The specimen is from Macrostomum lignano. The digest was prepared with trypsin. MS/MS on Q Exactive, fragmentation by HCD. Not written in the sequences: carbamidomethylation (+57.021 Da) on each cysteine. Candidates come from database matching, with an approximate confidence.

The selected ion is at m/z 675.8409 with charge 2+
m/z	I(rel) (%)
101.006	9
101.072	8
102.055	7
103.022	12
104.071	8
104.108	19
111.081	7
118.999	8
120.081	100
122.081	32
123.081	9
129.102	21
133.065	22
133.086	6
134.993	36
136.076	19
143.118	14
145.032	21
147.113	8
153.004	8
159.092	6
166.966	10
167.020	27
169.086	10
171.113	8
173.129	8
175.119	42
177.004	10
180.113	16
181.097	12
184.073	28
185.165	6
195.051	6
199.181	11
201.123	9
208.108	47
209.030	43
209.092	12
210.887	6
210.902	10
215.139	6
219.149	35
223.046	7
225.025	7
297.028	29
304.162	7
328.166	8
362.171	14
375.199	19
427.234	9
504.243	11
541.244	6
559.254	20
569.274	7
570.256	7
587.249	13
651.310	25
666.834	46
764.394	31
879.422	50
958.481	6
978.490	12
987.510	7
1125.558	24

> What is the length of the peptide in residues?
Length: 11 residues.

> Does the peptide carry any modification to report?
Negative.

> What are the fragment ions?
175.119 y1 +R
304.162 y2 +E
375.199 y3 +A
504.243 y4 +E
651.310 y5 +F
764.394 y6 +L
879.422 y7 +D
978.490 y8 +V
1125.558 y9 +F
208.108 b2-H2O
209.092 b2-NH3
569.274 b5-H2O
570.256 b5-NH3
101.072 a1
666.834 precursor-H2O++
362.171 internal FVD
102.055 immonium E
120.081 immonium F

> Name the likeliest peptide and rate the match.
QPFVDLFEAER
Chance of being right: 99%
Lower-ranked matches: -

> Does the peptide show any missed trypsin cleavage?
There are none.